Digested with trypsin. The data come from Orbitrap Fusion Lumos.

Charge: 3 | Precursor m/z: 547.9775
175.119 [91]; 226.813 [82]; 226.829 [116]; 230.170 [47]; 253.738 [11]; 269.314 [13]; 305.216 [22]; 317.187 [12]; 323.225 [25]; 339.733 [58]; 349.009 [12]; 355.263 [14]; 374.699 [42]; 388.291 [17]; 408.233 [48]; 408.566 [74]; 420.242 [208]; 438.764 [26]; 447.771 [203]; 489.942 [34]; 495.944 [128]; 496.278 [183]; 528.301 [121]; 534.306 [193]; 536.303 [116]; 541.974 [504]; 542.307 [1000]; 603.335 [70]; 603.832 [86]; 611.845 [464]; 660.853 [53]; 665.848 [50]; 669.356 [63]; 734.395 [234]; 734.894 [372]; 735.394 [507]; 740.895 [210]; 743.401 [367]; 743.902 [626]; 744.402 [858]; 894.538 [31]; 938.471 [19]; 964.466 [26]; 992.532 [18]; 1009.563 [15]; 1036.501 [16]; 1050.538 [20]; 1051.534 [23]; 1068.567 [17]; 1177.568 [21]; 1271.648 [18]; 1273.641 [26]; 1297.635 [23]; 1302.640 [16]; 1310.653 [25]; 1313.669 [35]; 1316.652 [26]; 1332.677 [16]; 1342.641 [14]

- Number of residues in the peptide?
  The peptide is 9 residues long.

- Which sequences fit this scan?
  (+304.21)-N(+0.98)GRDSEAK(+304.21)R
Confidence in the match: very likely

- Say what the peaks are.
  542.307 → precursor-NH3+++
541.974 → precursor-H2O+++
611.845 → y8++
420.242 → b1+
447.771 → y5++
496.278 → y6-H2O++
175.119 → y1+
603.832 → y8-NH3++ M+1
603.335 → y8-NH3++
339.733 → y3++
408.233 → y8+++
374.699 → b4++
894.538 → y5+
438.764 → y5-H2O++
964.466 → b6+
305.216 → tag ion
992.532 → y6-NH3+
1009.563 → y6+
317.187 → b3++